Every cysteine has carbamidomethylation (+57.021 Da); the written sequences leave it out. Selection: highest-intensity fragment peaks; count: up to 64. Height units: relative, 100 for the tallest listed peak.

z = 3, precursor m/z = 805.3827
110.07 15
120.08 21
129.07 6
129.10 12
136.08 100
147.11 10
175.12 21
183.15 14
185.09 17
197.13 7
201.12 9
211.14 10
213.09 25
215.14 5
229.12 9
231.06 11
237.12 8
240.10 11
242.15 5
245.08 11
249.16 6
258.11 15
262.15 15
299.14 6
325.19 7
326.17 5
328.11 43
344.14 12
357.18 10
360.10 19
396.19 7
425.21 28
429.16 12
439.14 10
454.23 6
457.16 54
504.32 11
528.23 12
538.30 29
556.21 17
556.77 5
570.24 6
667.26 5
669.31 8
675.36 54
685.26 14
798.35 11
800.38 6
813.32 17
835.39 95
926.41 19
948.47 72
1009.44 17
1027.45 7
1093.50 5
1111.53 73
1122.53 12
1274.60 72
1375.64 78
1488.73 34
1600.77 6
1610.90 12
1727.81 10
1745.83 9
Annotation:
175.12  y1 +R
262.15  y2 +S
425.21  y3 +Y
538.30  y4 +L
675.36  y5 +H
835.39  y6 +C
948.47  y7 +L
1111.53  y8 +Y
1274.60  y9 +Y
1375.64  y10 +T
1488.73  y11 +L
1745.83  y13 +EQ
211.14  b2 +IP
326.17  b3 +D
570.24  b5 +DE
669.31  b6 +V
798.35  b7 +E
926.41  b8 +Q
800.38  y12-NH3 2+
1727.81  y13-H2O
1093.50  y17-H2O 2+
1122.53  b10-H2O
183.15  a2
185.09  int. PD-CO
197.13  int. LT-H2O
201.12  int. EV-CO
213.09  int. PD
215.14  int. LT
229.12  int. EV
231.06  int. DD
240.10  int. EQ-H2O
242.15  int. QL
245.08  int. DE
258.11  int. EQ
328.11  int. PDD
344.14  int. DEV
357.18  int. VEQ
360.10  int. DDE
457.16  int. PDDE
685.26  int. PDDEVE
110.07  immonium H
136.08  immonium Y
Top candidate: IPDDEVEQLTYYLCHLYSR (confidence 99%)
Formula: C108H160N26O35S | Cleavages seen: 16 of 18 | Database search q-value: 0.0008

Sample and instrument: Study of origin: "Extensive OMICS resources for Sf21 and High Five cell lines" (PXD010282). Species in the dataset: Spodoptera frugiperda and Trichoplusia ni. Conditions of this sample: strain: Sf21; material: cells; extract: tryptic peptides, high pH reversed-phase prefractionated; method: MaxQuant Andromeda peak list, HCD FTMS. Digestion was done with trypsin. Note that fragments of known charge are reported as if singly charged.